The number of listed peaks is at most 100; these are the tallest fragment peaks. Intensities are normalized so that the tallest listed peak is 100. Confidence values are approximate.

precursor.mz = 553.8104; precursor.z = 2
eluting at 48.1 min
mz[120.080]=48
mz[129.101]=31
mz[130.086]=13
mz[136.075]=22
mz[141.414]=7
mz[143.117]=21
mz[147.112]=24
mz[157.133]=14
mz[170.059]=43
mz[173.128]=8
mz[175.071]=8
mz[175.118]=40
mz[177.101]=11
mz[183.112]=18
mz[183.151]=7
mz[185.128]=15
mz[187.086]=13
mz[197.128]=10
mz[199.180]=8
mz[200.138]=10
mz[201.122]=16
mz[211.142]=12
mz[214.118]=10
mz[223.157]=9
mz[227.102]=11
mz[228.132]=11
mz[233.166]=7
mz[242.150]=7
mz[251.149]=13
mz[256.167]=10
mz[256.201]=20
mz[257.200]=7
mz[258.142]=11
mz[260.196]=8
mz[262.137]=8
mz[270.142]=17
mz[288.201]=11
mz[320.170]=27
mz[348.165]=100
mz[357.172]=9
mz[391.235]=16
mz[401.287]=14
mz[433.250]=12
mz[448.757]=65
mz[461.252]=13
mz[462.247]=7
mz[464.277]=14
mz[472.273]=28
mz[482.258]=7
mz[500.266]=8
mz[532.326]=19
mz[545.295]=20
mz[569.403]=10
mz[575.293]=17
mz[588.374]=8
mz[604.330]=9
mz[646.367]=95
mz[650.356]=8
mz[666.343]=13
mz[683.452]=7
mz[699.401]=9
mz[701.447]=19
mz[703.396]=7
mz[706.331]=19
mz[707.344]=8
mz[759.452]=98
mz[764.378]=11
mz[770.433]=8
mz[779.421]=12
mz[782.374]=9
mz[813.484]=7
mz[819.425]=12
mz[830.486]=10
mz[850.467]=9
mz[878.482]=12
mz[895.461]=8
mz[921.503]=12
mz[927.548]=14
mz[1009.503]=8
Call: [Gln->pyro-Glu]-QVHLNMLIR
Est. probability: 99%
Molecular formula: C49H83N15O12S
Mass error: -0.3 ppm
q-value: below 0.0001
From protein: DNA replication licensing factor MCM2 (mcm-2, Q9XXI9)
Position in protein: 275-283
Organism: Caenorhabditis elegans
Residues whose order the peaks leave open: Q1-V2
Fragment matches:
175.118 y_1
183.112 a_2
200.138 internal LN-CO
228.132 internal LN
251.149 internal HL
288.201 y_2
320.170 a_3
348.165 b_3
401.287 y_3
448.757 y_7++
461.252 b_4
532.326 y_4
545.295 precursor-NH3++
575.293 b_5
646.367 y_5
706.331 b_6
759.452 y_6
819.425 b_7

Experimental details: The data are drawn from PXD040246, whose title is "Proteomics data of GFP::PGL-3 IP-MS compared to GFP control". The sample under study is from Caenorhabditis elegans. Sample conditions: material: embryos; treatment: heat stress (26 °C); extract: GFP-Trap immunoprecipitation. Enzymatic digestion was performed using trypsin. Instrument and fragmentation method: Orbitrap Exploris 480, HCD.